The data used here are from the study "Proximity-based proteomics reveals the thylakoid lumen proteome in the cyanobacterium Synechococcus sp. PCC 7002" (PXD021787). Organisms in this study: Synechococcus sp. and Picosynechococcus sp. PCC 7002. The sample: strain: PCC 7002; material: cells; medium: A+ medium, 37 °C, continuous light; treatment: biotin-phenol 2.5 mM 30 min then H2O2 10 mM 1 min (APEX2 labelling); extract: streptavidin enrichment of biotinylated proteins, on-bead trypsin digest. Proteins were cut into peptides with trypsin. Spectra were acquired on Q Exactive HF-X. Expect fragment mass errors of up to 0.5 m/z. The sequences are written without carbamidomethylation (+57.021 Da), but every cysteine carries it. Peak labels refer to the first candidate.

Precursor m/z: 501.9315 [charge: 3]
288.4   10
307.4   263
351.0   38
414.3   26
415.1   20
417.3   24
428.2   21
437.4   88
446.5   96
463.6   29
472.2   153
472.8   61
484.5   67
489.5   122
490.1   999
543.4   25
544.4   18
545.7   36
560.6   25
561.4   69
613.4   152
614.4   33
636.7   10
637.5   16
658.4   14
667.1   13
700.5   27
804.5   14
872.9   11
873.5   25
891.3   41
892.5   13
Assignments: 417.3 = y3 +ELR, 613.4 = y5 +PV, 307.4 = y5^2, 700.5 = y6 +S, 472.2 = y8^2 +DQ, 545.7 = y9^2 +F, 414.3 = b5, 561.4 = b6 +F, 804.5 = b8 +DQ, 891.3 = b9 +S, 446.5 = b9^2, 543.4 = b6-H2O, 873.5 = b9-H2O, 437.4 = b9-H2O^2, 614.4 = y5+i, 892.5 = b9+i
Best candidate: LGTAAFDQSPVELR (confidence 99%)
Modified residues: none | Precursor mass error: -0.2 ppm | Backbone bonds with an ion: 5 of 13 | Neutral mass: 1502.773 Da | Stretches of unproven order: L1-A5, D7-Q8, P10-V11, E12-R14